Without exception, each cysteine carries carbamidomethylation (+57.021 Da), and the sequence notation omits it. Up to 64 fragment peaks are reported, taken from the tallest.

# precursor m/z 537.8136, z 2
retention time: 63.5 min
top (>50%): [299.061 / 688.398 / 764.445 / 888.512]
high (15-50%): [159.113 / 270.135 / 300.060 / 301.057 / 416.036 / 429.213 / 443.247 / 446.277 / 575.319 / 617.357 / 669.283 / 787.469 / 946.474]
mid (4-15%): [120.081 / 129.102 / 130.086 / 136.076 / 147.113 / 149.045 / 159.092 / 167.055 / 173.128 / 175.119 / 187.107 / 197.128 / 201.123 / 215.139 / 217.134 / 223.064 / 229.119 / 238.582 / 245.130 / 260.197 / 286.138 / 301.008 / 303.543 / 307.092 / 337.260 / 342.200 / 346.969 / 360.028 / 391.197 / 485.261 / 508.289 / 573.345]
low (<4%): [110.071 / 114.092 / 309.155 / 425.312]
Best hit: SVTVIEWLK
ID confidence: 0.99
Mods: none
Mass error: +0.5 ppm
Intensity explained: 43%
Organism: Chlamydomonas reinhardtii
Precursor neutral mass: 1073.613 Da
Order not fixed by the main ion series: S1-V2
Fragment matches:
y7 888.512
y5 688.398
a2 159.113
y6 787.469
y3 446.277
y4 575.319
int TVIE 443.247
int IEW 429.213
y2 260.197
y1-H2O 129.102
y1 147.113
int VIE 342.200
b2 187.107
immonium W 159.092
y1-NH3 130.086

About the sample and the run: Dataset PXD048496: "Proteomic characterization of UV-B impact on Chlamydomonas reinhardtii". The analysed material came from Chlamydomonas reinhardtii. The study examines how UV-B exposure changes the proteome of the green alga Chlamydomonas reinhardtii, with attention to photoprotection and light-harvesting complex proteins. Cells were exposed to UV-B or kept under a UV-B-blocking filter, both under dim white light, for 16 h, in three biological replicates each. Sample conditions: material: cells, membrane-enriched pellet; treatment: control (UV-B blocked); time: 16 h; medium: High Salt Medium. Protease used: trypsin. Source instrument: Q Exactive HF.